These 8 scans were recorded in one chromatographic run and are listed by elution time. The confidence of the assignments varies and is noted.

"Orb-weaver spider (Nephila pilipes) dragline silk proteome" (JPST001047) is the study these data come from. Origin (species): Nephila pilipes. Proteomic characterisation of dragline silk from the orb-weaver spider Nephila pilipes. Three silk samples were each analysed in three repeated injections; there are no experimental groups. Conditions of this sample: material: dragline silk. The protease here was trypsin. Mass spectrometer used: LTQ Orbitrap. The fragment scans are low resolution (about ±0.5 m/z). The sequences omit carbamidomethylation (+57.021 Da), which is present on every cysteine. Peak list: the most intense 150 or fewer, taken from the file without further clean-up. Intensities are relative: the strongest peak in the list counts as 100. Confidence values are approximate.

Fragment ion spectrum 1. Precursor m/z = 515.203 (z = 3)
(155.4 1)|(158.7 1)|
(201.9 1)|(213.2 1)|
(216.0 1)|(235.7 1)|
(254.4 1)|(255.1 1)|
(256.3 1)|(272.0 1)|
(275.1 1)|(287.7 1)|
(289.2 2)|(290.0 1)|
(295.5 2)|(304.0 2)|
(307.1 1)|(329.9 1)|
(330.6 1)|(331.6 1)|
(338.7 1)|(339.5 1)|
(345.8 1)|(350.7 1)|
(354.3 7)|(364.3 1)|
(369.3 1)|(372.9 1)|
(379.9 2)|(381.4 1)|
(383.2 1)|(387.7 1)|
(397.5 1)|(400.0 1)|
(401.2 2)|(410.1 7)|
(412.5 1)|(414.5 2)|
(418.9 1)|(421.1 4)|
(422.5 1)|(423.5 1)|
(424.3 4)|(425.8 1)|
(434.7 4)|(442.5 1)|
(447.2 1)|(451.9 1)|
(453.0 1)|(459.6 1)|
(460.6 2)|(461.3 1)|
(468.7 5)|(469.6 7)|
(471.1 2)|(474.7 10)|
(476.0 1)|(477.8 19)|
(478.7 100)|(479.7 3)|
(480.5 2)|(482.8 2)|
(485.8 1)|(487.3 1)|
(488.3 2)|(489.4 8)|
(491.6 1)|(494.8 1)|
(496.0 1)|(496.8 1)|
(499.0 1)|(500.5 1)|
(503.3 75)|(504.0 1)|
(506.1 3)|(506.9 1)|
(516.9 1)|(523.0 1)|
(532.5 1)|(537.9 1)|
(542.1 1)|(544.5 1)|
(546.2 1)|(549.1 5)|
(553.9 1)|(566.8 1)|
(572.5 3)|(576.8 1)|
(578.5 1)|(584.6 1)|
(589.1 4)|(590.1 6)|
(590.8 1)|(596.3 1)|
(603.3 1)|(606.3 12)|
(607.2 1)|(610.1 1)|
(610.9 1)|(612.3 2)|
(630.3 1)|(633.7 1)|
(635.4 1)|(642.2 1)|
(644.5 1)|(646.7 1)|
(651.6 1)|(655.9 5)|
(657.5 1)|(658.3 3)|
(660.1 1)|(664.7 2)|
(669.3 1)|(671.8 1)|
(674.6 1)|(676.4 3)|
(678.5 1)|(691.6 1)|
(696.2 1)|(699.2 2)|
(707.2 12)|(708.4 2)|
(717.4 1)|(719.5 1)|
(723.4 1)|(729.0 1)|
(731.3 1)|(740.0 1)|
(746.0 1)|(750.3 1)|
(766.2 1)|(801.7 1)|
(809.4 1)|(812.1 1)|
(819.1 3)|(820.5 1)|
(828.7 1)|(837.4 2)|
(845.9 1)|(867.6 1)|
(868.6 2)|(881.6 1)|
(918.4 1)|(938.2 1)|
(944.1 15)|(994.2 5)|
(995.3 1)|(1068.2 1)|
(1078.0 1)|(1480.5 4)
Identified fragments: 421.1: y3 +NCK; 549.1: y4 +Q; 606.3: y5 +G; 707.2: y6 +T; 354.3: y6(2+); 434.7: y7(2+) +C; 477.8: y8(2+) +S; 664.7: y11(2+) +CN(deam)V; 590.1: b5; 295.5: b5(2+); 837.4: b7 +SC; 469.6: b8(2+) +T; 589.1: y5-NH3; 468.7: y8-H2O(2+); 655.9: y11-H2O(2+); 410.1: b7-H2O(2+); 460.6: b8-H2O(2+); 489.4: b9-H2O(2+); 607.2: y5+i
Proposed peptides:
1. NTCN(deam)VSCTGQNCK, 0.90
Intensity explained: 27% | Cleavages seen: 7 of 12

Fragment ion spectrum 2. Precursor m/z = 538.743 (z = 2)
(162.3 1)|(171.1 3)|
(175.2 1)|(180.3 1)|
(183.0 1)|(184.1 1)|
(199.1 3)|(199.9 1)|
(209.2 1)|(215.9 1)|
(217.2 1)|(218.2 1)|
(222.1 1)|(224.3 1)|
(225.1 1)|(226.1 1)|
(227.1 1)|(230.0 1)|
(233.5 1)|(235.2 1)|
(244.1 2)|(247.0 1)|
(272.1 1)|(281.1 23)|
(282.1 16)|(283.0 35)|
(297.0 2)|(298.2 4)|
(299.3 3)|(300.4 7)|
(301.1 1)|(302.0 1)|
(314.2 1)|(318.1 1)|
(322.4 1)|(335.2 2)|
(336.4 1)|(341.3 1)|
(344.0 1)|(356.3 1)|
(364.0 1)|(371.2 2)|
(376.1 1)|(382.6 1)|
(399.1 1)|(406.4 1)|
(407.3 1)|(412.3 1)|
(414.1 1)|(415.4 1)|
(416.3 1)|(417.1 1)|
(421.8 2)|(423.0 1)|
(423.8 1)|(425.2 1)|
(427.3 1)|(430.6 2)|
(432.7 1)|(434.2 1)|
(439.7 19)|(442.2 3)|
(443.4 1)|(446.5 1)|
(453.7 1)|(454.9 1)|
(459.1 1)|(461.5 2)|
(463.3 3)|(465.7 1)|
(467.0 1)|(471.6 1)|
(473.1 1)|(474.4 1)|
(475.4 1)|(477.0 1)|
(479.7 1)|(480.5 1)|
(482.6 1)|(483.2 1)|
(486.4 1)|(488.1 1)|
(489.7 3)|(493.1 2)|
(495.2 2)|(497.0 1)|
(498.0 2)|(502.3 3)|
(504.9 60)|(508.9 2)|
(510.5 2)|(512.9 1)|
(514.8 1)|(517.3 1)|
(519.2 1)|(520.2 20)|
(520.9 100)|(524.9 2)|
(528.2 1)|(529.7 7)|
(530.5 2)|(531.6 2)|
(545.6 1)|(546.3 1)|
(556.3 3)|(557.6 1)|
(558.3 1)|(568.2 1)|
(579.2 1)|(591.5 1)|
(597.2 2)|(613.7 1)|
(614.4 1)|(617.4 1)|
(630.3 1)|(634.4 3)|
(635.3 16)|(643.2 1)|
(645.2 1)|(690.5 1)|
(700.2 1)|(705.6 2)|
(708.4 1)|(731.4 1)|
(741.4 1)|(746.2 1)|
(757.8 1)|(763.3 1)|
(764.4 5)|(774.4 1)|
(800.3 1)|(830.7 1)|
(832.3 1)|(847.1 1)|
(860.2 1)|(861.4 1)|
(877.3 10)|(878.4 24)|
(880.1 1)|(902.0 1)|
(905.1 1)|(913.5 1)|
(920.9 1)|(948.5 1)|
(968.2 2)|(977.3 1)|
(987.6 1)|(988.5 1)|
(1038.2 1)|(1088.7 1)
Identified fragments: 335.2: y2 +CR; 463.3: y3 +Q; 520.2: y4 +G; 635.3: y5 +N(deam); 764.4: y6 +E; 878.4: y7 +N; 439.7: y7(2+); 199.1: b2 +VV; 442.2: b4 +NE; 502.3: y4-H2O; 597.2: b6-NH3; 171.1: a2; 529.7: precursor-H2O(2+); 443.4: b4+i
Proposed peptides:
1. VVNEN(deam)GQCR, 0.98
Intensity explained: 24% | Cleavages seen: 6 of 8

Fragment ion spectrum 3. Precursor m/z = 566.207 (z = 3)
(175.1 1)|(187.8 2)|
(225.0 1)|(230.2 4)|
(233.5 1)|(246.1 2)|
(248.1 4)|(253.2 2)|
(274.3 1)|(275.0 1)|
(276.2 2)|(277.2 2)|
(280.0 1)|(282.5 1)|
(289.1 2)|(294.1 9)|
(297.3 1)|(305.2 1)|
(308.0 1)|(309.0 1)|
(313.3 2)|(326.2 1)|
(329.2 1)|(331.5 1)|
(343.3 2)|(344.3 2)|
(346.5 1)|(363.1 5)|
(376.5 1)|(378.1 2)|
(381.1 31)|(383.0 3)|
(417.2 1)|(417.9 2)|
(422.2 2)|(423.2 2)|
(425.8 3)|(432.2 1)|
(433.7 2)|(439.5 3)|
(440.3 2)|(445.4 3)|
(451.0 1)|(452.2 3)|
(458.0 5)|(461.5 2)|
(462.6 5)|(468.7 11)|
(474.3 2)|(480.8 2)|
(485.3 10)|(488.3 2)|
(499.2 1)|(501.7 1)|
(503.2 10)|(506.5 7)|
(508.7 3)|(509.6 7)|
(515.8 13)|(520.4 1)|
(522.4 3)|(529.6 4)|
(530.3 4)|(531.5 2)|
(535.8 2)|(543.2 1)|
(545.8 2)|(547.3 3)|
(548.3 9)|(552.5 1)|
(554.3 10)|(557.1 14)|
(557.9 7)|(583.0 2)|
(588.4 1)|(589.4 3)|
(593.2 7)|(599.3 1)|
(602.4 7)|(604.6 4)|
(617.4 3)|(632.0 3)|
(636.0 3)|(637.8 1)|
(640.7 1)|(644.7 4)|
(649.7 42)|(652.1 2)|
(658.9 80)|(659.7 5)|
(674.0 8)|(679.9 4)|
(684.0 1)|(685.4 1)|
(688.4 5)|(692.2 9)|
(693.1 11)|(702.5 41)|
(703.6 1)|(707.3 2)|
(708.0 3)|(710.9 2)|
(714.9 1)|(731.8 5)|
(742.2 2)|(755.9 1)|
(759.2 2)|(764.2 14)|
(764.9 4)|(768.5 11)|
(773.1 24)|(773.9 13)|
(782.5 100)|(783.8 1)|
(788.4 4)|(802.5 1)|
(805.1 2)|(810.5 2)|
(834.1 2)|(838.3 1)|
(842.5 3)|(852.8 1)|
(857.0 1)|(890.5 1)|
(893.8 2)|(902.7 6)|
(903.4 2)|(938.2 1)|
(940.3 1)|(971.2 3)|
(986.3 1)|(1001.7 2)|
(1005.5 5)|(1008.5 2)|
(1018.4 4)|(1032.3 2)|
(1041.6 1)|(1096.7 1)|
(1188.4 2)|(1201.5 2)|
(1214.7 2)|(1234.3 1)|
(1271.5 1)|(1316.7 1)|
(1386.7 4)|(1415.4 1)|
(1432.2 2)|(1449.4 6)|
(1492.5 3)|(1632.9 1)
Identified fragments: 294.1: y2 +CD; 381.1: y3 +S; 692.2: y6 +PTI; 343.3: b6(2+); 503.2: b8(2+) +CC; 602.4: b10(2+) +PT; 658.9: b11(2+) +I; 702.5: b12(2+) +S; 782.5: b13(2+) +C; 363.1: y3-H2O; 649.7: b11-H2O(2+); 693.1: b12-H2O(2+); 773.1: b13-H2O(2+)
Proposed peptides:
1. N(deam)GHYPDCCPTISCD, 0.90
Intensity explained: 48% | Cleavages seen: 6 of 13

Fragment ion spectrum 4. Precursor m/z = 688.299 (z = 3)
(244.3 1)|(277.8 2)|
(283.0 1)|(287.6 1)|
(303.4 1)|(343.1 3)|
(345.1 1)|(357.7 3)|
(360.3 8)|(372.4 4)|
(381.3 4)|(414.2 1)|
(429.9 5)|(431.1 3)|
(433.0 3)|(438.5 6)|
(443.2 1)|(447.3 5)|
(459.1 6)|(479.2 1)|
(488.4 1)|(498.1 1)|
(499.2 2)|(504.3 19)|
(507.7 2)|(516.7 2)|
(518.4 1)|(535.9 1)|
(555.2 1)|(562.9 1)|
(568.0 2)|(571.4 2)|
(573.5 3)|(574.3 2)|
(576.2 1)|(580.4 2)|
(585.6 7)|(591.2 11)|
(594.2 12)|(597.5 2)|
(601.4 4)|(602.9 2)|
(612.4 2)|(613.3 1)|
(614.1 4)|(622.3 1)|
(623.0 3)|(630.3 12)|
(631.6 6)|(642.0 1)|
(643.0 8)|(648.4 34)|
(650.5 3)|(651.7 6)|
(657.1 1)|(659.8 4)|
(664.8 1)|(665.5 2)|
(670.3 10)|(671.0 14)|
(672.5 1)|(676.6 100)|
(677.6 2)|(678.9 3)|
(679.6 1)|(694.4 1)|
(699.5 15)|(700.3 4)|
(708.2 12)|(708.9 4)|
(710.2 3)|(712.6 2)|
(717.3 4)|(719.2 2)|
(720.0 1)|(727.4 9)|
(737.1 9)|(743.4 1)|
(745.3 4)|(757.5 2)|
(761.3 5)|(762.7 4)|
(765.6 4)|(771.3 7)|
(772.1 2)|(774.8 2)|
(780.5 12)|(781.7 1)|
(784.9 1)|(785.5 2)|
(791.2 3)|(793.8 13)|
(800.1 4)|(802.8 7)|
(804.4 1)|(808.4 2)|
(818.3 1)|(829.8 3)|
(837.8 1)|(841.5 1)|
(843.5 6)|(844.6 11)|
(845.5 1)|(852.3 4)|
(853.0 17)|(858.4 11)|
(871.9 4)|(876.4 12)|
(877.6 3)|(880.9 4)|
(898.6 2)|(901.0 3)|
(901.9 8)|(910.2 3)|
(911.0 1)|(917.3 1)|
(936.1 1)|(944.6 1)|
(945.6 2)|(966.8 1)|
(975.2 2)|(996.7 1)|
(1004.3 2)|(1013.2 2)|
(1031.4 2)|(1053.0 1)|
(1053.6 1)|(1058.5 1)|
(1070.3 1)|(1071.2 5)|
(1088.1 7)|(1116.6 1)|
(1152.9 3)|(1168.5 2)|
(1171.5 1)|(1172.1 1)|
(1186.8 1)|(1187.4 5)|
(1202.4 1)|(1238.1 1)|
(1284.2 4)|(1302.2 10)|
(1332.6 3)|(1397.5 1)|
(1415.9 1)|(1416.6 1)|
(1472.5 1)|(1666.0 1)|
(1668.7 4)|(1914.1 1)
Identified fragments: 360.3: y4; 447.3: y5 +S; 504.3: y6 +G; 591.2: y7 +S; 648.4: y8 +G; 761.3: y9 +L; 381.3: y9(2+); 876.4: y10 +D; 659.8: y16(2+); 802.8: y19(2+) +GNN(deam); 459.1: b4; 630.3: b6 +GN; 745.3: b7 +N(deam); 1031.4: b11; 1187.4: b13 +GV; 1302.2: b14 +D; 737.1: b16(2+) +LG; 780.5: b17(2+) +S; 852.3: b19(2+) +GS; 880.9: b20(2+) +G; 343.1: y4-NH3; 858.4: y10-H2O; 793.8: y19-H2O(2+); 844.6: y20-H2O(2+); 727.4: b7-H2O; 699.5: b15-H2O(2+); 771.3: b17-H2O(2+); 843.5: b19-H2O(2+); 871.9: b20-H2O(2+); 708.2: b15(2+) or y17-H2O(2+); 877.6: y10+i
Proposed peptides:
1. GWNTGNN(deam)GGGN(deam)GVDLGSGSGGAR, 0.95
Intensity explained: 40% | Cleavages seen: 12 of 22

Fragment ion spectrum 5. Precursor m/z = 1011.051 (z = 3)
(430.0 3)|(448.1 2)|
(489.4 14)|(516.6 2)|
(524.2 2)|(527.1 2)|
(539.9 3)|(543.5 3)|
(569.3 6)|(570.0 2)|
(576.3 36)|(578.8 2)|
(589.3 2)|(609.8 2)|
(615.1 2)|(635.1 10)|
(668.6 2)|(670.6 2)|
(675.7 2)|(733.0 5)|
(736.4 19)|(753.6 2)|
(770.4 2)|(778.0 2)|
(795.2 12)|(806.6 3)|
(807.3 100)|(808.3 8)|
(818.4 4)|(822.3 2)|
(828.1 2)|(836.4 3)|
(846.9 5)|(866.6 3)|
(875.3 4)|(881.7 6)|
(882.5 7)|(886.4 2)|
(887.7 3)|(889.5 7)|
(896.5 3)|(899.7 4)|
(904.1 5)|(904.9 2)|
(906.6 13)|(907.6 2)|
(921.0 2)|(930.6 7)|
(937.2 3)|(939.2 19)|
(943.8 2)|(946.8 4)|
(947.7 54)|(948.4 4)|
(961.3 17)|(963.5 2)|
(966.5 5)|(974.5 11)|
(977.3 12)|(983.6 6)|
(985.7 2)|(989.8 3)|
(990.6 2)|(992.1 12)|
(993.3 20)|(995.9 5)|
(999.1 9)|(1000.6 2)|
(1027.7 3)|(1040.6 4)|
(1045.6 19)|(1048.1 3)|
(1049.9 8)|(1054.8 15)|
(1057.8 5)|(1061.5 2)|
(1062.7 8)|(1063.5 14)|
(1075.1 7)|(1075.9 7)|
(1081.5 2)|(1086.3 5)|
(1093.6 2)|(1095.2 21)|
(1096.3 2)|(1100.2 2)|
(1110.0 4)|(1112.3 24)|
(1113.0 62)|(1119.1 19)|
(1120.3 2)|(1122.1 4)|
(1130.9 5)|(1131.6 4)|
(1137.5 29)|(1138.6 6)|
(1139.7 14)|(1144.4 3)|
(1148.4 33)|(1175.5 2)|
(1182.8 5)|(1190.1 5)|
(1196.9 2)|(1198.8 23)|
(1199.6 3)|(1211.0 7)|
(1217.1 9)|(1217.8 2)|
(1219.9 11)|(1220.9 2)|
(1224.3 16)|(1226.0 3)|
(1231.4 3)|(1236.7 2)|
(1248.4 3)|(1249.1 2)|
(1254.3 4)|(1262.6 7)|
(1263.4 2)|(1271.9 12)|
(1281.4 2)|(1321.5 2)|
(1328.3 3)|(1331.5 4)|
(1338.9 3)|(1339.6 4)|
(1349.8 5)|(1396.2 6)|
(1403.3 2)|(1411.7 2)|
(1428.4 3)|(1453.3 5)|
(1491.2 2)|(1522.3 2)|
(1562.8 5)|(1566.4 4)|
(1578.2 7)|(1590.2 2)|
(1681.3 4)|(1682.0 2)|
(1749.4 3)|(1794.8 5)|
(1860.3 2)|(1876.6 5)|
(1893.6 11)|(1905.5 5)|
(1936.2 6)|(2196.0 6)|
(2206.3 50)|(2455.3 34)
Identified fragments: 576.3: y5; 736.4: y6 +C; 807.3: y7 +A; 906.6: y8 +V; 977.3: y9 +A; 1137.5: y10 +C; 1236.7: y11 +V; 818.4: y15(2+); 846.9: y16(2+) +G; 875.3: y17(2+) +G; 904.1: y18(2+) +G; 961.3: y19(2+) +N(deam); 1119.1: y23(2+); 1198.8: y24(2+) +C; 635.1: b5; 795.2: b6 +C; 882.5: b7 +S; 1339.6: b13; 947.7: b19(2+); 1063.5: b21(2+) +CA; 1113.0: b22(2+) +V; 1148.4: b23(2+) +A; 1271.9: b25(2+) +CS; 1139.7: b23-H2O(2+); 489.4: y4 or y9(2+); 939.2: b8 or b19-H2O(2+); 1054.8: b21-H2O(2+) or b21-NH3(2+); 1219.9: b24-H2O(2+) or b24-NH3(2+); 808.3: y7+i; 907.6: y8+i; 1138.6: y10+i
Proposed peptides:
1. QCSCVCSGGNN(deam)GGGGNNNVCAVACSPGCR, 0.90
Intensity explained: 49% | Cleavages seen: 16 of 28

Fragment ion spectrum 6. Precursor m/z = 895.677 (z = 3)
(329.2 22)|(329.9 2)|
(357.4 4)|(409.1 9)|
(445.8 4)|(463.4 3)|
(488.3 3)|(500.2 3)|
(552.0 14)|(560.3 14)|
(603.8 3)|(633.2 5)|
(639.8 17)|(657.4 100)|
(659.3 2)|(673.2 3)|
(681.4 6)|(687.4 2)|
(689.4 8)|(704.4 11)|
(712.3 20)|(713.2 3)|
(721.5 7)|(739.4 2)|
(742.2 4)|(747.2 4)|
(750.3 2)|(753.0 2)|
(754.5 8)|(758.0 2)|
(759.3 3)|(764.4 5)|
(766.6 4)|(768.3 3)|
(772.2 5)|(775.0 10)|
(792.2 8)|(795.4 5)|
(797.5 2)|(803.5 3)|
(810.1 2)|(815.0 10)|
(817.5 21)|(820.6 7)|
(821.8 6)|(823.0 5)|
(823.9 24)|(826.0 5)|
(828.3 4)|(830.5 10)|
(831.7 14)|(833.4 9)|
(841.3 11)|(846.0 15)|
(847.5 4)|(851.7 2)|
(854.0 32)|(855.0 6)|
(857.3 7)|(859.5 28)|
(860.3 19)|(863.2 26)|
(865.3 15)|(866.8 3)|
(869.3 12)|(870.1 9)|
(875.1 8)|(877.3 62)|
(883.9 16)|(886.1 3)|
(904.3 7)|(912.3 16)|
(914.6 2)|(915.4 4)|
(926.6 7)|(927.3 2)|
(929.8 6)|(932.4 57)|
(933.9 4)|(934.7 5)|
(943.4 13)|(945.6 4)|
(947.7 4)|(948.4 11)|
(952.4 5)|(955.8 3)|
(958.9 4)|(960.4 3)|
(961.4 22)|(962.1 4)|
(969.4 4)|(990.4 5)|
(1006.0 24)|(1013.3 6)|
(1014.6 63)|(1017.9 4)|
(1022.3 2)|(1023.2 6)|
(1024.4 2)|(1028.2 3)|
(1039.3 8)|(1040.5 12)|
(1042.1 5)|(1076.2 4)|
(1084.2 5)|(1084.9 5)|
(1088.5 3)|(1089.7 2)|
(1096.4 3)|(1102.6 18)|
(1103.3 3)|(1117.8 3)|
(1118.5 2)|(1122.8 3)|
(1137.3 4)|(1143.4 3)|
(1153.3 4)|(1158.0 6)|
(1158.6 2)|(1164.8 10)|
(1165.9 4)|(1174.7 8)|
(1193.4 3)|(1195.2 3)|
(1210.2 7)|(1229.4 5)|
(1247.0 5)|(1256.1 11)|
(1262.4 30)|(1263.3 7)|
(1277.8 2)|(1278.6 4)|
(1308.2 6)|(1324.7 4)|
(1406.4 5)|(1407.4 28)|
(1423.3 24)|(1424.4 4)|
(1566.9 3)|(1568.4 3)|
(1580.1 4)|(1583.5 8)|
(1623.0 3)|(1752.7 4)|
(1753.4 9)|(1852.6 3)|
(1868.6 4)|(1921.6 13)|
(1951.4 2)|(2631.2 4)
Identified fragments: no assignments
Proposed peptides: none found

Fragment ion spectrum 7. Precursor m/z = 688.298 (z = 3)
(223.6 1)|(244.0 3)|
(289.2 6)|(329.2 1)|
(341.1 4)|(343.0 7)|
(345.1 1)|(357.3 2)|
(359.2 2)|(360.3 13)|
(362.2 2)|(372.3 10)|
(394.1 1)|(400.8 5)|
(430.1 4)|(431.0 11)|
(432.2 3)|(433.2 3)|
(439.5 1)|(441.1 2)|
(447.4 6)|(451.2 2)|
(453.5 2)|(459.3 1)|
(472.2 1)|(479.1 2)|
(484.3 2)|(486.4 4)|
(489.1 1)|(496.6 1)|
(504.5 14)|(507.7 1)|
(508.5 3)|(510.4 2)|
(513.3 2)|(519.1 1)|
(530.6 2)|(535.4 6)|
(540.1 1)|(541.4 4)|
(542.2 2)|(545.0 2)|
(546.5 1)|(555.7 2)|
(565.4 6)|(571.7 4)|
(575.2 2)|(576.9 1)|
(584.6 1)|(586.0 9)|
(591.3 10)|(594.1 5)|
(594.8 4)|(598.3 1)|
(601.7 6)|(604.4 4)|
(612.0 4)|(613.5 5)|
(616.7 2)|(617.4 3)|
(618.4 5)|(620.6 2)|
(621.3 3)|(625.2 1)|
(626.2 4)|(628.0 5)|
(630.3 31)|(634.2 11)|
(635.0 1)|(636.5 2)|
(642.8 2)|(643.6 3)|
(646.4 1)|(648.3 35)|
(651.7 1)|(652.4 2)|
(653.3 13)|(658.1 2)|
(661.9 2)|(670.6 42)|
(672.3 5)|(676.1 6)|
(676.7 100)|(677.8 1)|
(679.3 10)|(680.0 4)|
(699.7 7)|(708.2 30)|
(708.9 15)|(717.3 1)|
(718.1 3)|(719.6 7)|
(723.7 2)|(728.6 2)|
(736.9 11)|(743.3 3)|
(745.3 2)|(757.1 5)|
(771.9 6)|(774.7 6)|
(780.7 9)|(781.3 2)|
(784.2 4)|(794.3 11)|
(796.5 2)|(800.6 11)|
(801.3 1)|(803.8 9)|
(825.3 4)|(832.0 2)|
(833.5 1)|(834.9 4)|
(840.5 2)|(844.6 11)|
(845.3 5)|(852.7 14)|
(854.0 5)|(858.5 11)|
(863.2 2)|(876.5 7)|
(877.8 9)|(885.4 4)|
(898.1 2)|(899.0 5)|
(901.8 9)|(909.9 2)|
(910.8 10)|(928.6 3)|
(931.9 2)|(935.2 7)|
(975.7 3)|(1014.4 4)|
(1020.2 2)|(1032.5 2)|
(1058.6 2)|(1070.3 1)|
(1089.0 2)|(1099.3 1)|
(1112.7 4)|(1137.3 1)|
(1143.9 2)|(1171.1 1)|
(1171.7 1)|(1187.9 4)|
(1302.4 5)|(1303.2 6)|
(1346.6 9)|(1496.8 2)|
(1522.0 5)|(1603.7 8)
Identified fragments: 360.3: y4; 591.3: y7 +SGS; 648.3: y8 +G; 876.5: y10 +DL; 910.8: y21(2+); 630.3: b6; 736.9: b16(2+); 780.7: b17(2+) +S; 844.6: y20-H2O(2+); 341.1: b3-NH3; 642.8: b14-H2O(2+); 708.2: b15(2+) or y17-H2O(2+); 794.3: y19-NH3(2+) or y19-H2O(2+)
Proposed peptides:
1. GWNTGNN(deam)GGGN(deam)GVDLGSGSGGAR, 0.85
2. GWNTGN(deam)NGGGN(deam)GVDLGSGSGGAR, 0.05
The doubt is over which residue is modified.
Intensity explained: 22% | Cleavages seen: 7 of 22

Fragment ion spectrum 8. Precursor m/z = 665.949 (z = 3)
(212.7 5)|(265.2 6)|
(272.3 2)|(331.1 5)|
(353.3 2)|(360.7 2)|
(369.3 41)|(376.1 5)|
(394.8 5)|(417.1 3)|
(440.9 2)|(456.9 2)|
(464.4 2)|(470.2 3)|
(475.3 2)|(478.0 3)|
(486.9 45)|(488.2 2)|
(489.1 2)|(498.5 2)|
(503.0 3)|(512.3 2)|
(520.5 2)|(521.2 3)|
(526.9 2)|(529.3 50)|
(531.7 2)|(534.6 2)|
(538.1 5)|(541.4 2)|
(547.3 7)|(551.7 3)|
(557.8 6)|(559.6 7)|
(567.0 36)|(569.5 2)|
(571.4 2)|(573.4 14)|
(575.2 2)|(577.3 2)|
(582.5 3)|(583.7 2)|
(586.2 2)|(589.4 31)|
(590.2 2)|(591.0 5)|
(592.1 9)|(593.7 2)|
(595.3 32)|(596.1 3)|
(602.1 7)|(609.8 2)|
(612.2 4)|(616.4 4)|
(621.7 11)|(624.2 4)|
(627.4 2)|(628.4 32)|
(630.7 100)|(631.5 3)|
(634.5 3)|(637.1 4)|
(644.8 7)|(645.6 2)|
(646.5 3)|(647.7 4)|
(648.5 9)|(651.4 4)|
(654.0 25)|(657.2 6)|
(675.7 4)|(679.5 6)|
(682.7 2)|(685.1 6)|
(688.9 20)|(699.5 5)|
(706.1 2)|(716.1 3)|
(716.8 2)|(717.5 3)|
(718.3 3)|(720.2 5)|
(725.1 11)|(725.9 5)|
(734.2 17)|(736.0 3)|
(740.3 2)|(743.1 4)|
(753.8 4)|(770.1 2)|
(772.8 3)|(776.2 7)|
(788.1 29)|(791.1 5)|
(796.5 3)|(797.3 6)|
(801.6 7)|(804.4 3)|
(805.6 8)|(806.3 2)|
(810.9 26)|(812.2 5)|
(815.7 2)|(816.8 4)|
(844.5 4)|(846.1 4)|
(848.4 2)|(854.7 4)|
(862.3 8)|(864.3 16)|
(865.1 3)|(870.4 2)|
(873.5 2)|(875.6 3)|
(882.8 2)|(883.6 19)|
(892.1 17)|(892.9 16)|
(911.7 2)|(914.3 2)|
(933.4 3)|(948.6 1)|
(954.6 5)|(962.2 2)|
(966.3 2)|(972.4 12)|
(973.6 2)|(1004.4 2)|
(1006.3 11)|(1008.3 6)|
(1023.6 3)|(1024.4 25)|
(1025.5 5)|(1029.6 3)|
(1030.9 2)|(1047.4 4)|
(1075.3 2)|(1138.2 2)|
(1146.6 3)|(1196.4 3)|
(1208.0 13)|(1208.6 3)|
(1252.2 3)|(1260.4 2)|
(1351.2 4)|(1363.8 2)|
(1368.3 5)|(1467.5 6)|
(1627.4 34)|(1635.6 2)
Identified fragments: 369.3: y3 +PPR; 529.3: y4 +C; 628.4: y5 +V; 788.1: y6 +C; 972.4: y8 +PS; 486.9: y8(2+); 567.0: y9(2+) +C; 624.2: y10(2+) +D; 753.8: y13(2+) +GN(deam)S; 810.9: y14(2+) +N; 892.1: y15(2+) +Y; 376.1: b3 +LVY; 547.3: b5 +NG; 864.3: b8 +N(deam)SD; 1024.4: b9 +C; 1467.5: b13; 734.2: b13(2+); 1627.4: b14 +C; 1006.3: b9-H2O; 805.6: b14-H2O(2+); 725.1: y12(2+) or b13-H2O(2+); 883.6: y15-H2O(2+) or y15-NH3(2+); 865.1: b8+i; 973.6: y8+i; 1025.5: b9+i
Proposed peptides:
1. LVYNGN(deam)SDCPSCVCPPR, 0.70
2. LVYN(deam)GNSDCPSCVCPPR, 0.15
The doubt is over which residue is modified.